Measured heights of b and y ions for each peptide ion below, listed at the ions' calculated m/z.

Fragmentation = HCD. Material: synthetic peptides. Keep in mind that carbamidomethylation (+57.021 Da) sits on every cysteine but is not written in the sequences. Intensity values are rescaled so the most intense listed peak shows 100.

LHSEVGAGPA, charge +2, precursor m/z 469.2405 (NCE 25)
- 187.108 | 91 = y2
- 244.129 | 46 = y3
- 251.150 | 8 = b2
- 315.166 | 3 = y4
- 338.182 | 2 = b3
- 347.680 | 2 = b7^2
- 372.188 | 7 = y5
- 376.190 | 5 = b8^2
- 424.717 | 6 = b9^2
- 467.225 | 5 = b4
- 471.256 | 2 = y6
- 566.293 | 13 = b5
- 623.315 | 10 = b6
- 694.352 | 37 = b7
- 751.373 | 100 = b8

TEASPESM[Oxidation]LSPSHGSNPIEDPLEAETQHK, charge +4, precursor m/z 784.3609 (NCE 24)
- 147.113 | 3 = y1
- 231.098 | 77 = b2
- 284.172 | 3 = y2
- 302.135 | 31 = b3
- 389.167 | 25 = b4
- 513.278 | 3 = y4
- 526.772 | 25 = y9^2
- 584.286 | 6 = y10^2
- 642.321 | 3 = y5
- 648.807 | 3 = y11^2
- 695.999 | 6 = y19^3
- 713.358 | 11 = y6
- 725.010 | 3 = y20^3
- 753.875 | 9 = y13^2
- 762.705 | 3 = y21^3
- 814.846 | 11 = b16^2
- 840.727 | 5 = y23^3
- 842.400 | 8 = y7
- 882.924 | 5 = y16^2
- 883.741 | 3 = y24^3
- 916.092 | 100 = y25^3
- 945.103 | 28 = y26^3
- 955.484 | 5 = y8
- 968.782 | 35 = y27^3
- 1041.950 | 5 = b20^2
- 1043.495 | 8 = y19^2
- 1052.537 | 14 = y9
- 1087.011 | 5 = y20^2
- 1143.553 | 2 = y21^2
- 1167.564 | 8 = y10
- 1260.587 | 3 = y23^2
- 1296.607 | 9 = y11

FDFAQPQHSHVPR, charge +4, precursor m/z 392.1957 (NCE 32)
- 175.119 | 30 = y1
- 263.103 | 70 = b2
- 272.172 | 93 = y2
- 298.169 | 7 = y5^2
- 319.839 | 5 = y8^3
- 366.699 | 21 = y6^2
- 371.240 | 32 = y3
- 410.171 | 26 = b3
- 430.728 | 4 = y7^2
- 479.254 | 100 = y8^2
- 481.208 | 9 = b4
- 508.299 | 44 = y4
- 578.802 | 5 = y10^2
- 595.331 | 63 = y5
- 732.390 | 72 = y6
- 860.449 | 16 = y7
- 957.501 | 40 = y8